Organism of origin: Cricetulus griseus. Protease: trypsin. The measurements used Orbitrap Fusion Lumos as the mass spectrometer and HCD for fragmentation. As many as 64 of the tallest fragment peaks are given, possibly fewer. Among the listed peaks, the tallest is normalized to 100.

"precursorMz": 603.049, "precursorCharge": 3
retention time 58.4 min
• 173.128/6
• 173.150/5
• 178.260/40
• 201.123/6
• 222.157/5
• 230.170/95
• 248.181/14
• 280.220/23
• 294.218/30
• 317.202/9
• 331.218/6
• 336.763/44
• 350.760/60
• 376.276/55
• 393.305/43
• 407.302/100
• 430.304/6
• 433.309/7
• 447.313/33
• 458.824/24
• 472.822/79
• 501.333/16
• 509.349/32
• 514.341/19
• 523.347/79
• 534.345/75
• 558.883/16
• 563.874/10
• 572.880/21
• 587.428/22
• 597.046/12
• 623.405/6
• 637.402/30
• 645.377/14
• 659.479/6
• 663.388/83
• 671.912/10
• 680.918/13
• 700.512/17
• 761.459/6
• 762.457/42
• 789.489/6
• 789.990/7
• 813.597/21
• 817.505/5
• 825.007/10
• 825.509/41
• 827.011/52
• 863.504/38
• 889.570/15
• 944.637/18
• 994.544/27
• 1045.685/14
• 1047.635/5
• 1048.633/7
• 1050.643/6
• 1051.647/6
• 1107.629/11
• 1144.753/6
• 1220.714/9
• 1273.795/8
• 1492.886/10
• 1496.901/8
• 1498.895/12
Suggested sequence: (tmt)-K(tmt)LLMTVESAK(tmt)
Estimated probability: 99%
Elemental formula: C73[13C]12H150N15[15N]3O21S | Theoretical neutral mass: 1806.1257 Da | Source protein: protein-histidine N-methyltransferase (Setd3, G3HIW3) | Position in protein: 126-135 | Taxon: Cricetulus griseus | Precursor neutral mass: 1806.125 Da | Stretches of unproven order: none
What each peak is: 173.128 [TV-CO internal] | 201.123 [TV internal] | 230.170 [intact tag] | 294.218 [b1(2+)] | 350.760 [b2(2+)] | 376.276 [y1] | 407.302 [b3(2+)] | 447.313 [y2] | 472.822 [b4(2+)] | 514.341 [b5-H2O(2+)] | 523.347 [b5(2+)] | 534.345 [y3] | 563.874 [b6-H2O(2+)] | 572.880 [b6(2+)] | 587.428 [b1] | 597.046 [parent-H2O(3+)] | 637.402 [b7(2+)] | 645.377 [y4-H2O] | 663.388 [y4] | 671.912 [b8-H2O(2+)] | 680.918 [b8(2+)] | 700.512 [b2] | 762.457 [y5] | 813.597 [b3] | 863.504 [y6] | 944.637 [b4] | 994.544 [y7] | 1045.685 [b5] | 1107.629 [y8] | 1144.753 [b6] | 1220.714 [y9] | 1273.795 [b7]